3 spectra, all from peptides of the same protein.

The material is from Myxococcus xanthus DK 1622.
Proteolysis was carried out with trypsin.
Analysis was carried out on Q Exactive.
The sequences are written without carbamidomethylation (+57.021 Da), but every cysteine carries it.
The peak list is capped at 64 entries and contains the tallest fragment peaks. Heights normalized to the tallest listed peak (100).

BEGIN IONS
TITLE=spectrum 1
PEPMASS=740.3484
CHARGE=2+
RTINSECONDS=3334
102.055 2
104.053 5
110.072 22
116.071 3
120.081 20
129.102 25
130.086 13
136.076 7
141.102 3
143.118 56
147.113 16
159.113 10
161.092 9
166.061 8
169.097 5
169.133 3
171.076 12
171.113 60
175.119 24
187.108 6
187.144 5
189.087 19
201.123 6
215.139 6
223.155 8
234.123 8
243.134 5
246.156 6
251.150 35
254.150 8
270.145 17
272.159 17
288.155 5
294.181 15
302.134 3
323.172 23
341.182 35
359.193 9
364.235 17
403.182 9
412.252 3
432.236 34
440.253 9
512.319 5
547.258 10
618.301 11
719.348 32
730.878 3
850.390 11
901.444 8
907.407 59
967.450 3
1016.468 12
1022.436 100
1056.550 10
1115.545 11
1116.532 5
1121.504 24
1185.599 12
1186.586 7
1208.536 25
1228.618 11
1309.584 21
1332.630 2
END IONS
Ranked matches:
  AVTSVDGMTADWAR, 0.99
Identified fragments: y(9) = 1022.436, b(2) = 171.113, y(8) = 907.407, a(2) = 143.118, b(4)-H2O = 341.182, y(3) = 432.236, y(6) = 719.348, y(11) = 1208.536, y(1) = 175.119, y(10) = 1121.504, y(12) = 1309.584, int. TS = 189.087, b(3) = 272.159, int. VTS-H2O = 270.145, int. TS-H2O = 171.076, y(7) = 850.390, y(5) = 618.301, int. SV-CO = 159.113, y(4) = 547.258, int. TS-CO = 161.092, b(5)-H2O = 440.253, int. TSVD = 403.182, b(4) = 359.193, b(3)-H2O = 254.150, y(2) = 246.156, int. SV = 187.108, int. VT = 201.123, int. SV-H2O = 169.097, M immonium = 104.053, int. VTS = 288.155, int. SVD = 302.134

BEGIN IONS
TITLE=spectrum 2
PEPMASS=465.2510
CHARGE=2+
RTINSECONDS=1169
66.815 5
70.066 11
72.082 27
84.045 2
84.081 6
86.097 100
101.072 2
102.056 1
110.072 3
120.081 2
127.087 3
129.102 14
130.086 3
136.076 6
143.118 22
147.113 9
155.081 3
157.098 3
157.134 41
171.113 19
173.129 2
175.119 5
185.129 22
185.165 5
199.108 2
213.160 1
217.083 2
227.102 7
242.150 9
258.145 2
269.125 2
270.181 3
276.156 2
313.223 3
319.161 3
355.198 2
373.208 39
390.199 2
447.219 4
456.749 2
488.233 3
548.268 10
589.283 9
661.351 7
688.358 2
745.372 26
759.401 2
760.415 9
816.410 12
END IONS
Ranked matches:
  LAGVTDPEK, 0.99
Identified fragments: L/I immonium = 86.097, a(2) = 157.134, y(3) = 373.208, V immonium = 72.082, y(7) = 745.372, b(2) = 185.129, y(1)-H2O = 129.102, y(8) = 816.410, P immonium = 70.066, y(5) = 589.283, y(1) = 147.113, b(3) = 242.150, int. PE = 227.102, K-NH3 immonium = 84.081, int. GV = 157.098, y(1)-NH3 = 130.086, y(4) = 488.233, E-H2O immonium = 84.045, y(6) = 688.358, y(2) = 276.156, y(3)-H2O = 355.198, int. PE-CO = 199.108, y(2)-H2O = 258.145, int. TD = 217.083, E immonium = 102.056

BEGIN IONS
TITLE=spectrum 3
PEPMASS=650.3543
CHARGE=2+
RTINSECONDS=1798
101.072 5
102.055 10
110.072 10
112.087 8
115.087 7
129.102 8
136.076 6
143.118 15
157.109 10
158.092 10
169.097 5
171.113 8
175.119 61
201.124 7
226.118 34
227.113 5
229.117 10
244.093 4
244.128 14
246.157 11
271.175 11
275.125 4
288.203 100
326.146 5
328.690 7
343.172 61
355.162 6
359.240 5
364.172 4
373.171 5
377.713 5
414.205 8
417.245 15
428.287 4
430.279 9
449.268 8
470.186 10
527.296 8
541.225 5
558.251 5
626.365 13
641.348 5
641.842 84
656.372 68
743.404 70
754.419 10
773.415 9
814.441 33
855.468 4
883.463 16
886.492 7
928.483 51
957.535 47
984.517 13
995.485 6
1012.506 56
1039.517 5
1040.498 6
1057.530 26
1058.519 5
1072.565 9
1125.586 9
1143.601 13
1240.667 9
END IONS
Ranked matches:
  RADAIVQEEIR, 0.99
Identified fragments: y(2) = 288.203, precursor-NH3²⁺ = 641.842, y(1) = 175.119, b(3) = 343.172, b(9) = 1012.506, y(8) = 957.535, b(8) = 883.463, y(3) = 417.245, y(10) = 1143.601, a(9) = 984.517, b(6) = 626.365, y(2)-NH3 = 271.175, y(1)-H2O = 157.109, b(7) = 754.419, E immonium = 102.055, y(1)-NH3 = 158.092, y(6) = 773.415, y(9) = 1072.565, b(10) = 1125.586, b(5) = 527.296, R-NH3 immonium = 112.087, b(4) = 414.205, y(7) = 886.492, b(9)-NH3 = 995.485, precursor-H2O²⁺ = 641.348, b(7)²⁺ = 377.713, b(3)-NH3 = 326.146, Q immonium = 101.072, a(8) = 855.468
Likely also present: GSVENASPEALAR, 2+, precursor 650.83. Ions: b(3) = 244.128, y(2) = 246.157, y(3) = 359.240, b(4) = 373.171, y(4) = 430.279, b(6) = 558.251, y(6) = 656.372, y(7) = 743.404, y(8) = 814.441, y(9) = 928.483, y(10) = 1057.530

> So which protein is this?
GMP synthase [glutamine-hydrolyzing] (guaA, Q1D5W6).

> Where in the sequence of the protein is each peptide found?
LAGVTDPEK (291-299), RADAIVQEEIR (418-428), AVTSVDGMTADWAR (466-479).

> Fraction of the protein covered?
Sequence coverage: 34/517 residues, 7%.